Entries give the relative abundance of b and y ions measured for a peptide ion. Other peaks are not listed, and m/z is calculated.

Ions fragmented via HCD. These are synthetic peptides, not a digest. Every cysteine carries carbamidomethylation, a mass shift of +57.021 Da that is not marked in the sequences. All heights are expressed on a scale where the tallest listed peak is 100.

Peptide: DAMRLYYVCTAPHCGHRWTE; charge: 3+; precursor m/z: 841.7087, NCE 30
* 148.0604: 7 (y1)
* 187.0713: 3 (b2)
* 457.2155: 9 (b7^2+)
* 473.2034: 8 (y7^2+)
* 474.2129: 5 (b4)
* 506.7497: 9 (b8^2+)
* 541.7328: 26 (y8^2+)
* 587.2970: 4 (b5)
* 590.2593: 100 (y9^2+)
* 591.2885: 11 (y4)
* 625.7778: 11 (y10^2+)
* 676.3016: 5 (y11^2+)
* 728.3475: 7 (y5)
* 750.3604: 29 (b6)
* 756.3170: 10 (y12^2+)
* 785.3689: 34 (y6)
* 789.8632: 14 (b13^2+)
* 805.8512: 5 (y13^2+)
* 887.3829: 6 (y14^2+)
* 913.4236: 33 (b7)
* 945.3995: 44 (y7)
* 968.9145: 4 (y15^2+)
* 1012.4921: 29 (b8)
* 1025.4565: 4 (y16^2+)
* 1044.9692: 5 (b17^2+)
* 1082.4585: 17 (y8)
* 1172.5227: 6 (b9)
* 1179.5112: 49 (y9)
* 1250.5483: 5 (y10)
* 1273.5704: 7 (b10)
* 1344.6075: 21 (b11)

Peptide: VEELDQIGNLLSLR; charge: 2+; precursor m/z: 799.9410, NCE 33
* 175.1190: 53 (y1)
* 229.1183: 100 (b2)
* 358.1609: 55 (b3)
* 375.2350: 19 (y3)
* 586.2719: 23 (b5)
* 772.4676: 90 (y7)
* 885.5516: 27 (y8)
* 1013.6102: 24 (y9)
* 1128.6372: 59 (y10)
* 1241.7212: 31 (y11)
* 1370.7638: 22 (y12)

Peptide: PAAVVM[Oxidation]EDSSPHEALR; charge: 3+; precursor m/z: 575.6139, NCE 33
* 169.0972: 99 (b2)
* 175.1190: 68 (y1)
* 240.1343: 100 (b3)
* 313.1745: 17 (y5^2+)
* 339.2027: 29 (b4)
* 359.2401: 25 (y3)
* 361.7008: 35 (y6^2+)
* 405.2169: 27 (y7^2+)
* 488.2827: 30 (y4)
* 585.3065: 22 (b6)
* 625.3416: 29 (y5)
* 644.2853: 47 (y11^2+)
* 693.8195: 37 (y12^2+)
* 714.3491: 23 (b7)
* 722.3944: 77 (y6)
* 809.4265: 39 (y7)
* 814.3909: 60 (y15^2+)
* 896.4584: 36 (y8)
* 1011.4854: 22 (y9)

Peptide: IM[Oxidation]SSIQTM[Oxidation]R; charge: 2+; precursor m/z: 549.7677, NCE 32
* 175.1190: 8 (y1)
* 261.1267: 50 (b2)
* 276.1339: 1 (y4^2+)
* 322.1544: 4 (y2)
* 332.6760: 1 (y5^2+)
* 348.1588: 8 (b3)
* 376.1920: 1 (y6^2+)
* 419.7080: 1 (y7^2+)
* 423.2020: 17 (y3)
* 435.1908: 4 (b4)
* 493.2257: 14 (y8^2+)
* 548.2748: 1 (b5)
* 551.2606: 29 (y4)
* 664.3447: 16 (y5)
* 676.3334: 1 (b6)
* 751.3767: 22 (y6)
* 777.3811: 1 (b7)
* 838.4088: 100 (y7)
* 985.4442: 11 (y8)

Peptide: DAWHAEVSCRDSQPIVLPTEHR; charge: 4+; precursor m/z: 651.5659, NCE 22
* 175.1190: 1 (y1)
* 312.1779: 2 (y2)
* 320.1641: 33 (y5^2+)
* 376.7061: 17 (y6^2+)
* 426.2385: 2 (y11^3+)
* 426.2403: 2 (y7^2+)
* 510.2096: 2 (b4)
* 514.8845: 7 (b13^3+)
* 531.3087: 5 (y9^2+)
* 542.2681: 4 (y4)
* 547.2355: 9 (b14^3+)
* 584.9301: 19 (b15^3+)
* 617.9529: 19 (b16^3+)
* 631.9915: 2 (y16^3+)
* 639.3209: 100 (y5)
* 655.6476: 6 (b17^3+)
* 707.7939: 2 (b12^2+)
* 744.3710: 4 (y19^3+)
* 752.4050: 20 (y6)
* 771.8231: 68 (b13^2+)
* 806.3975: 2 (y20^3+)
* 820.3495: 4 (b14^2+)
* 851.4734: 26 (y7)
* 876.8915: 40 (b15^2+)
* 926.4258: 53 (b16^2+)
* 982.9678: 13 (b17^2+)

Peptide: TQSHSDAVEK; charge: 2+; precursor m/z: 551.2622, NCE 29
* 147.1128: 57 (y1)
* 230.1135: 55 (b2)
* 276.1554: 26 (y2)
* 317.1456: 8 (b3)
* 393.1931: 7 (y7^2+)
* 436.7090: 47 (y8^2+)
* 446.2609: 21 (y4)
* 454.2045: 7 (b4)
* 561.2878: 6 (y5)
* 648.3199: 24 (y6)
* 656.2634: 7 (b6)
* 727.3005: 23 (b7)
* 785.3788: 30 (y7)
* 826.3690: 32 (b8)
* 872.4108: 100 (y8)
* 955.4116: 28 (b9)

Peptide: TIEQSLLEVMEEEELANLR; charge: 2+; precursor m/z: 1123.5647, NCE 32
* 175.1190: 16 (y1)
* 215.1390: 24 (b2)
* 288.2030: 12 (y2)
* 344.1816: 14 (b3)
* 402.2459: 24 (y3)
* 472.2402: 9 (b4)
* 473.2831: 25 (y4)
* 559.2722: 14 (b5)
* 586.3671: 25 (y5)
* 672.3563: 13 (b6)
* 715.4097: 20 (y6)
* 785.4404: 7 (b7)
* 844.4322: 23 (y14^2+)
* 844.4523: 23 (y7)
* 914.4829: 5 (b8)
* 973.4949: 34 (y8)
* 1013.5513: 3 (b9)
* 1102.5375: 51 (y9)
* 1233.5780: 100 (y10)
* 1332.6464: 71 (y11)
* 1461.6890: 79 (y12)
* 1574.7731: 69 (y13)
* 1687.8571: 17 (y14)
* 1774.8892: 16 (y15)

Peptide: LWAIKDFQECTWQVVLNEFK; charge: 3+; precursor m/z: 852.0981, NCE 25
* 147.1128: 11 (y1)
* 294.1812: 20 (y2)
* 300.1707: 67 (b2)
* 371.2078: 36 (b3)
* 423.2238: 12 (y3)
* 424.7475: 2 (y7^2+)
* 484.2918: 13 (b4)
* 488.7767: 7 (y8^2+)
* 501.7740: 2 (b8^2+)
* 537.2667: 47 (y4)
* 566.2953: 10 (b9^2+)
* 581.8164: 20 (y9^2+)
* 612.3868: 3 (b5)
* 646.3106: 6 (b10^2+)
* 650.3508: 54 (y5)
* 696.8345: 10 (b11^2+)
* 712.3556: 4 (y11^2+)
* 727.4138: 4 (b6)
* 749.4192: 91 (y6)
* 776.8768: 6 (y12^2+)
* 789.8741: 13 (b12^2+)
* 840.9061: 2 (y13^2+)
* 848.4876: 100 (y7)
* 853.9034: 32 (b13^2+)
* 874.4822: 10 (b7)
* 903.4376: 30 (b14^2+)
* 914.4404: 2 (y14^2+)
* 952.9718: 5 (b15^2+)
* 976.5462: 72 (y8)
* 1002.5407: 19 (b8)
* 1036.0013: 8 (y16^2+)
* 1092.5433: 9 (y17^2+)
* 1128.0619: 53 (y18^2+)
* 1131.0566: 4 (b18^2+)
* 1131.5834: 24 (b9)
* 1162.6255: 36 (y9)
* 1221.1016: 6 (y19^2+)
* 1263.6732: 15 (y10)
* 1291.6140: 9 (b10)
* 1392.6616: 25 (b11)
* 1423.7039: 5 (y11)
* 1552.7465: 4 (y12)
* 1578.7410: 7 (b12)

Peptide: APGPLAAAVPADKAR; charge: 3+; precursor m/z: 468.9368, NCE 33
* 169.0972: 9 (b2)
* 175.1190: 5 (y1)
* 187.6292: 1 (y3^2+)
* 226.1186: 3 (b3)
* 245.1426: 1 (y4^2+)
* 246.1561: 2 (y2)
* 280.6612: 1 (y5^2+)
* 323.1714: 1 (b4)
* 329.1876: 67 (y6^2+)
* 374.2510: 17 (y3)
* 378.7218: 2 (y7^2+)
* 414.2403: 1 (y8^2+)
* 436.2554: 13 (b5)
* 449.7589: 2 (y9^2+)
* 485.2774: 3 (y10^2+)
* 489.2780: 16 (y4)
* 507.2926: 18 (b6)
* 541.8195: 1 (y11^2+)
* 560.3151: 25 (y5)
* 578.3297: 31 (b7)
* 590.3458: 2 (y12^2+)
* 618.8566: 3 (y13^2+)
* 649.3668: 21 (b8)
* 657.3679: 100 (y6)
* 667.3830: 1 (y14^2+)
* 748.4352: 4 (b9)
* 756.4363: 6 (y7)
* 827.4734: 7 (y8)
* 898.5105: 7 (y9)
* 969.5476: 5 (y10)
* 1082.6317: 1 (y11)

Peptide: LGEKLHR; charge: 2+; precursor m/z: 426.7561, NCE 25
* 171.1128: 13 (b2)
* 175.1190: 33 (y1)
* 277.1821: 12 (y4^2+)
* 300.1554: 8 (b3)
* 312.1779: 24 (y2)
* 341.7034: 17 (y5^2+)
* 370.2141: 100 (y6^2+)
* 425.2619: 45 (y3)
* 428.2504: 7 (b4)
* 541.3344: 9 (b5)
* 553.3569: 27 (y4)
* 678.3933: 19 (b6)
* 682.3995: 16 (y5)
* 739.4210: 31 (y6)

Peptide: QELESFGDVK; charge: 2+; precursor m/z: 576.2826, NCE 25
* 147.1128: 13 (y1)
* 246.1812: 48 (y2)
* 258.1085: 24 (b2)
* 361.2082: 5 (y3)
* 371.1925: 9 (b3)
* 391.1900: 2 (y7^2+)
* 418.2296: 29 (y4)
* 447.7320: 17 (y8^2+)
* 500.2351: 3 (b4)
* 565.2980: 33 (y5)
* 587.2672: 1 (b5)
* 652.3301: 100 (y6)
* 781.3727: 58 (y7)
* 791.3570: 1 (b7)
* 894.4567: 56 (y8)
* 906.3840: 4 (b8)
* 1005.4524: 2 (b9)
* 1023.4993: 7 (y9)

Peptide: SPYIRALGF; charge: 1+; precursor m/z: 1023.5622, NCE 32
* 348.1554: 84 (b3)
* 461.2395: 44 (b4)
* 617.3406: 100 (b5)
* 688.3777: 31 (b6)
* 858.4832: 39 (b8)

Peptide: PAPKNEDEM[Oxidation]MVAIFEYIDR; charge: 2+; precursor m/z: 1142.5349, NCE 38
* 169.0972: 34 (b2)
* 175.1190: 92 (y1)
* 290.1459: 13 (y2)
* 403.2299: 13 (y3)
* 508.2878: 4 (b5)
* 566.2933: 53 (y4)
* 695.3359: 26 (y5)
* 752.3574: 4 (b7)
* 842.4043: 58 (y6)
* 955.4883: 34 (y7)
* 1009.9636: 4 (y16^2+)
* 1026.5255: 100 (y8)
* 1125.5939: 43 (y9)
* 1256.6344: 31 (y10)